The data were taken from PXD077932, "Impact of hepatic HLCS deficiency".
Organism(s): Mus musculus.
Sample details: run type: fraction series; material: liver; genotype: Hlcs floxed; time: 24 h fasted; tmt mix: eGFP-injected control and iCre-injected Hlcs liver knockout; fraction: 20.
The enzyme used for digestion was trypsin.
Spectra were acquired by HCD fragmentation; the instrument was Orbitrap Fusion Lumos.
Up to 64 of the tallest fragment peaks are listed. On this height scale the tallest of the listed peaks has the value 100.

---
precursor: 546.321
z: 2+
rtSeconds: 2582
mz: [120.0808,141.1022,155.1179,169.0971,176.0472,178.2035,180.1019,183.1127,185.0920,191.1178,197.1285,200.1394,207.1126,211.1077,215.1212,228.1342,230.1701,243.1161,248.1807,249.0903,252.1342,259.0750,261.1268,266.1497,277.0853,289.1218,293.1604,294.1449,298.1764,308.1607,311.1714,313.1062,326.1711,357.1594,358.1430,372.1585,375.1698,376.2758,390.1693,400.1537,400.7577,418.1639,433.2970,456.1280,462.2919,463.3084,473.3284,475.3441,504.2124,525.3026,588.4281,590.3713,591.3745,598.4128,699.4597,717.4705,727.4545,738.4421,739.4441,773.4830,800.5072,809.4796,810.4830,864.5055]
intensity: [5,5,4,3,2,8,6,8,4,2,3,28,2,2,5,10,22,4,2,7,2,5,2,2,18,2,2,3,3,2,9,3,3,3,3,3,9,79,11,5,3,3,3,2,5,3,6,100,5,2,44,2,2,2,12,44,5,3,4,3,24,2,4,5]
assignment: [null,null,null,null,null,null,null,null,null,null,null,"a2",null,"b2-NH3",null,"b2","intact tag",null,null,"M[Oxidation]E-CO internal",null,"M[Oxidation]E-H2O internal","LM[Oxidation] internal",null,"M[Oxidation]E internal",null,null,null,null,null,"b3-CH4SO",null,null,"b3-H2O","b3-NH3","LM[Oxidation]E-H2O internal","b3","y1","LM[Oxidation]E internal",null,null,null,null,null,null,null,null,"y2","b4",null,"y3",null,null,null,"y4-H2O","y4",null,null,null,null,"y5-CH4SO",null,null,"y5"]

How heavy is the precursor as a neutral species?
1090.627 Da, which is the difference m/z − 1.00728 multiplied by 2.

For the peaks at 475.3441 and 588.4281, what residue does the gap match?
The gap amounts to 113.0840; the matching residue is leucine or isoleucine (L/I) at residue mass 113.0841.

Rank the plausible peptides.
NLM[Oxidation]EIVK[TMT6plex]
Assignment confidence: 0.99

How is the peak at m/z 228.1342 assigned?
m/z 228.1342: b2, the first 2 residues (NL), charge 1+.

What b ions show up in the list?
b2, b3 and b4.

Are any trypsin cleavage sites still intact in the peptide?
Count: 0.